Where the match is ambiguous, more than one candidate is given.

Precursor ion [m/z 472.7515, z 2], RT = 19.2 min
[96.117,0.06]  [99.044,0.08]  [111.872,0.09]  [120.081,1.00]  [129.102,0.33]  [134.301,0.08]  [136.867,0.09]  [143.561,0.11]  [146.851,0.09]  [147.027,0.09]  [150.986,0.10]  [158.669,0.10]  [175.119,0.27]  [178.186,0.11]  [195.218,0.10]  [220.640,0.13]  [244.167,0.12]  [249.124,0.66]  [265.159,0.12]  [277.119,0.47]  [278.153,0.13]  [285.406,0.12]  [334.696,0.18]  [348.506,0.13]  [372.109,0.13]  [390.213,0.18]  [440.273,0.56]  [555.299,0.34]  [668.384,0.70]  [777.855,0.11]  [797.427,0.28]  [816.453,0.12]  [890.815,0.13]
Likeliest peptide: FELDHKR
Certainty: high
Mods: none
Precursor mass error: +0.9 ppm
Cleavages seen: 5 of 6
Neutral mass: 943.488 Da
Residues the ladder does not order: H5-K6
Peak annotations:
- y1, 175.119
- y3, 440.273
- y4, 555.299
- y4^2+, 278.153
- y5, 668.384
- y5^2+, 334.696
- y6, 797.427
- b2, 277.119
- y6-H2O^2+, 390.213
- a2, 249.124
- imm F, 120.081

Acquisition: Sample origin: Flavobacterium johnsoniae UW101. Experimental condition: strain: UW101; extract: SDS-PAGE gel bands, trypsin digest. Protease for the digest: trypsin. Instrument | Orbitrap Fusion Lumos.